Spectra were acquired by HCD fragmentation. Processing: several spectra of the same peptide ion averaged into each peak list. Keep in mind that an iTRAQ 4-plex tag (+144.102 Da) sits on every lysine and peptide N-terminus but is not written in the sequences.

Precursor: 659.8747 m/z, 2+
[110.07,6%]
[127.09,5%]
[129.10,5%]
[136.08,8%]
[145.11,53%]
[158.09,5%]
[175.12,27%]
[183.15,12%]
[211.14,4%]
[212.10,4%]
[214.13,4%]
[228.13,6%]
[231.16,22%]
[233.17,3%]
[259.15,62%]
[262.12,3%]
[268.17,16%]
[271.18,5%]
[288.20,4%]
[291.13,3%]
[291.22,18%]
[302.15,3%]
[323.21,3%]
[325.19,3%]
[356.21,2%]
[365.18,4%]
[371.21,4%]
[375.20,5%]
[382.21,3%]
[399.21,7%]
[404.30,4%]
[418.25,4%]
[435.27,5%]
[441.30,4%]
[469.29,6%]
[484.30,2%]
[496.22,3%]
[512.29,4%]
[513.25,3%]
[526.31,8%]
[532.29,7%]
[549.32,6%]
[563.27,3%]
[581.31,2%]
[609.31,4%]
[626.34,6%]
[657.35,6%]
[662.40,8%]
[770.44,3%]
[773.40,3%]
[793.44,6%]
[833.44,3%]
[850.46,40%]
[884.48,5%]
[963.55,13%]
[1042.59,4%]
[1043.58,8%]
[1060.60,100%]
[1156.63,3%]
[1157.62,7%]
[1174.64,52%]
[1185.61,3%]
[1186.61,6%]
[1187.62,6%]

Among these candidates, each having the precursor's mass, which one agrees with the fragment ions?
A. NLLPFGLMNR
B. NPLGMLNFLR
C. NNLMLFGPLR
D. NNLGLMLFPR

B; NPLGMLNFLR.

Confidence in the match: 99%
Fragment assignments: y1 175.12, y2 288.20, y3 435.27, y4 549.32, y5 662.40, y6 793.44, y7 850.46, y8 963.55, y9 1060.60, b1 259.15, b2 356.21, b3 469.29, b4 526.31, b5 657.35, b6 770.44, b7 884.48, y1-NH3 158.09, y2-NH3 271.18, y3-NH3 418.25, y4-NH3 532.29, y7-NH3 833.44, y9-NH3 1043.58, a1 231.16, a3 441.30, internal PL-CO 183.15, internal PL 211.14, internal LN 228.13, internal NF 262.12, internal PLG 268.17, internal LGM 302.15, internal LNF 375.20, internal PLGM 399.21, internal PLGML 512.29, internal PLGMLN 626.34, tag ion 145.11